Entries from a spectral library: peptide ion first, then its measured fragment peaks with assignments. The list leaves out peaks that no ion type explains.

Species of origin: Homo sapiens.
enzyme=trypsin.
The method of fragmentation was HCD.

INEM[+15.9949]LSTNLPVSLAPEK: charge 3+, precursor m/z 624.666
129.103 / 5% "y1-H2O";
147.113 / 9% "y1";
169.134 / 23% "internal-PV-CO";
173.128 / 4% "internal-LS-CO";
197.129 / 15% "internal-PV";
201.125 / 4% "internal-LS";
216.098 / 4% "internal-TN";
227.103 / 4% "internal-PE";
228.135 / 4% "b2";
244.092 / 2% "internal-NE";
276.155 / 3% "y2";
284.161 / 5% "internal-PVS";
355.196 / 3% "y3-H2O";
373.209 / 47% "y3";
391.129 / 3% "internal-NEM[+15.9949]";
397.246 / 4% "internal-LPVS";
411.741 / 3% "y8-H2O 2+";
420.746 / 47% "y8 2+";
444.247 / 17% "y4";
468.283 / 11% "y9-H2O 2+";
504.210 / 17% "b4";
557.326 / 4% "y5";
617.293 / 11% "b5";
644.363 / 46% "y6";
741.376 / 9% "b7-CH4SO";
743.429 / 23% "y7";
787.368 / 4% "b7-H2O";
840.483 / 100% "y8";
901.417 / 4% "b8-H2O";
919.420 / 23% "b8";
1032.503 / 12% "b9"
Conf.: 99%